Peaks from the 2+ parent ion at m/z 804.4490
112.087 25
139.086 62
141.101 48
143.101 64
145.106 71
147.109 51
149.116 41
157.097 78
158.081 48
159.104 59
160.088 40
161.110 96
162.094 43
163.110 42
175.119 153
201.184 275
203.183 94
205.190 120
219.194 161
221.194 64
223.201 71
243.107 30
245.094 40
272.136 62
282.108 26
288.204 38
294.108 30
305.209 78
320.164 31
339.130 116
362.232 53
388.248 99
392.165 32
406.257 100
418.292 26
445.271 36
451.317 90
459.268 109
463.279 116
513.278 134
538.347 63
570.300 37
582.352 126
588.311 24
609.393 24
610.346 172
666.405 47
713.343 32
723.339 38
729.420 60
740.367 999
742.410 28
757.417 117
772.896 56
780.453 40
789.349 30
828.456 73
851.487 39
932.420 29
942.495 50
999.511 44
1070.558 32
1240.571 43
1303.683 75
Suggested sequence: (itraq8)-TGFFANGASK(itraq8)
Assignment confidence: near certain
Next best: none
Monoisotopic mass: 1606.8929 Da; Matched intensity: 26%; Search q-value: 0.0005; From protein: Pyruvate kinase (PK3, Q2TSW8); Location: 103-112; Precursor neutral mass: 1606.883 Da
Labelled peaks:
  243.107 internal ANG
  305.209 tag ion
  406.257 b1+
  445.271 b2-H2O+
  451.317 y1+
  463.279 b2+
  538.347 y2+
  582.352 a3+
  609.393 y3+
  610.346 b3+
  666.405 y4+
  729.420 a4+
  757.417 b4+
  780.453 y5+
  828.456 b5+
  851.487 y6+
  942.495 b6+
  999.511 b7+
  1070.558 b8+

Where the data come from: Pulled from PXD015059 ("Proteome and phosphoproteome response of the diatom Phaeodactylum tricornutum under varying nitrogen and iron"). The material is from Phaeodactylum tricornutum. Experimental condition: material: cells. The digesting enzyme was trypsin. Spectrometer: LTQ Orbitrap Velos.